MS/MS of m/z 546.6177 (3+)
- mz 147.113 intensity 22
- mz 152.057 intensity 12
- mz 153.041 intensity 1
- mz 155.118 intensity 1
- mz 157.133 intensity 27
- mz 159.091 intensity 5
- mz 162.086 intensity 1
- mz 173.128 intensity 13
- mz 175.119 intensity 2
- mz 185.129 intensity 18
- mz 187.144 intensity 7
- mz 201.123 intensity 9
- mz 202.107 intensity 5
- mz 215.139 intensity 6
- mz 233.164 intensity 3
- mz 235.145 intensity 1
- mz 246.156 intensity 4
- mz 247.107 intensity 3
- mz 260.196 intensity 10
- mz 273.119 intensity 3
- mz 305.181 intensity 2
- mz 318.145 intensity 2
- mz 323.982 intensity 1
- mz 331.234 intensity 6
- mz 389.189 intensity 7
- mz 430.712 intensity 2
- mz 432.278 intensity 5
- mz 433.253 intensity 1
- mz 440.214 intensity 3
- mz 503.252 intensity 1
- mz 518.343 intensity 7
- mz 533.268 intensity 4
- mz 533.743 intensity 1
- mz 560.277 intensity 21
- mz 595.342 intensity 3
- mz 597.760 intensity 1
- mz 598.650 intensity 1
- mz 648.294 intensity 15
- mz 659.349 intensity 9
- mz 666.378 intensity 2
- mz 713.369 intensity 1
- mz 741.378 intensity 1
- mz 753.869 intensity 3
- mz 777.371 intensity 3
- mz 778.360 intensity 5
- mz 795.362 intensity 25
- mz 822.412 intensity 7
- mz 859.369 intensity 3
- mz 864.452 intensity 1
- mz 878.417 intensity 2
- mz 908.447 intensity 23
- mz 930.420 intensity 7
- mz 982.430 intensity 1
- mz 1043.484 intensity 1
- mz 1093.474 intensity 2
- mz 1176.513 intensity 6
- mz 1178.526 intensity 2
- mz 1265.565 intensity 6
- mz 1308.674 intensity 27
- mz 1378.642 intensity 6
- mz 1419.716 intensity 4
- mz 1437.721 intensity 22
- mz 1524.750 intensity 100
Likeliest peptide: LSELRDEEAYTALK (confidence 99%)
Modifications: none
Chemical formula: C71H116N18O26
Error: +0.3 ppm
Share of listed intensity explained: 55%
Bond coverage: 9 of 13
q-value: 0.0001
Protein: DNA polymerase V (CELE_K04C2.2, Q21210)
Position in protein: 334-347
Marked peaks:
1524.75  y13
157.13  int AL-CO
1308.67  y11
147.11  y1
1437.72  y12
185.13  int AL
173.13  a2
260.20  y2
201.12  b2
1378.64  b12
331.23  y3
432.28  y4
1419.72  y12-H2O
753.87  y13-H2O^2
595.34  y5
666.38  y6
1043.48  b9

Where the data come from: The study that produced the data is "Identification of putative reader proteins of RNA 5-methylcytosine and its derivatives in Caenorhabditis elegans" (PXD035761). In terms of species, the sample is from Caenorhabditis elegans. Sample details: material: whole worm lysate, RNA bait pulldown; time: gravid adult; medium: NGM plates with E. coli HB101. The digestion used trypsin. Instrument used: Q Exactive. The peak lists were processed by MaxQuant, which moves fragments of known charge to their 1+ m/z.